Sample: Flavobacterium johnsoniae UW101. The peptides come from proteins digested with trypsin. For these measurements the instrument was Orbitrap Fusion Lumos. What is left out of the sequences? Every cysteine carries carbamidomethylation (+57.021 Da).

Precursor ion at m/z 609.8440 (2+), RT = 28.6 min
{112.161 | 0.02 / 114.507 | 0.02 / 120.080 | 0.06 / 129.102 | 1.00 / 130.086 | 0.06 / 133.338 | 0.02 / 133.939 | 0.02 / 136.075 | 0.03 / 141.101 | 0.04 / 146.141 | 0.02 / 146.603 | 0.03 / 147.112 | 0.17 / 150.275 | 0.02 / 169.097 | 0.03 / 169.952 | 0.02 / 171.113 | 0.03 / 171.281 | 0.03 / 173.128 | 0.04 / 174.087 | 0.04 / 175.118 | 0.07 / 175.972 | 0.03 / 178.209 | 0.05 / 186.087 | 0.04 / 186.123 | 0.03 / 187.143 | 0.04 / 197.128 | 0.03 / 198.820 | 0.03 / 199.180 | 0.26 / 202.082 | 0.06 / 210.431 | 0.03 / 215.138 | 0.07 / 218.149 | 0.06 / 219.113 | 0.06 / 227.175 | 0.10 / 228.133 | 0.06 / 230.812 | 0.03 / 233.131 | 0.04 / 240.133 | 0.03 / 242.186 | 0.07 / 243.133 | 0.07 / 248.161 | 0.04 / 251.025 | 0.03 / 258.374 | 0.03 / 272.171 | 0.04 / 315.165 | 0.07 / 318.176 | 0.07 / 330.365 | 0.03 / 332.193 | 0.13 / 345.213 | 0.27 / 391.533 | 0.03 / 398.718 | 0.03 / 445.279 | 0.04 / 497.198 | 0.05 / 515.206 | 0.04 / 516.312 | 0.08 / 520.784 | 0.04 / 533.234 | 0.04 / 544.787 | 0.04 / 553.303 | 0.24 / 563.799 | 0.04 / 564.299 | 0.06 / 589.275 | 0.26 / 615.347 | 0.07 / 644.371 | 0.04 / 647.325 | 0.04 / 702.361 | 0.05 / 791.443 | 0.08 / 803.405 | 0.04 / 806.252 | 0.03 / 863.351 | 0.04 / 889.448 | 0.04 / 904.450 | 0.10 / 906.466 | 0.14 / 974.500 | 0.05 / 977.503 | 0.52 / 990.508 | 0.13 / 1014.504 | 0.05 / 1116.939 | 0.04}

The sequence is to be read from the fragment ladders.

A precursor at m/z 609.8440 with charge 2+ means a neutral mass of 1217.673 Da.

y ions in order from the C-terminus, measured from water plus a proton (19.018):
y1 147.112: +128.094 = K
y2 218.149: +71.037 = A
y3 332.193: +114.044 = N
y4 445.279: +113.086 = L/I
y5 516.312: +71.033 = A
y6 644.371: +128.059 = Q
y7 791.443: +147.072 = F
y8 906.466: +115.023 = D
y9 977.503: +71.037 = A
From the final y ion to the whole peptide (MH+): 241.18 = a gap that fits K + L/I (order open)

Sequence with mass gaps: (241.18 Da)ADFQALNAK. Leu and Ile weigh the same, so both are written L.

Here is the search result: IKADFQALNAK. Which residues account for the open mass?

Gap 241.18 -> IK (241.179)
Whole peptide: calculated 1217.677 Da, measured 1217.673.

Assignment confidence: 99%
Interpreted peaks: y1 at 147.11; y2 at 218.15; y3 at 332.19; y4 at 445.28; y5 at 516.31; y6 at 644.37; y7 at 791.44; y8 at 906.47; y9 at 977.50; y10^2+ at 553.30; b2 at 242.19; y1-18 at 129.10; y1-17 at 130.09; y3-17 at 315.17; y8-17 at 889.45; y10-17^2+ at 544.79; F immonium at 120.08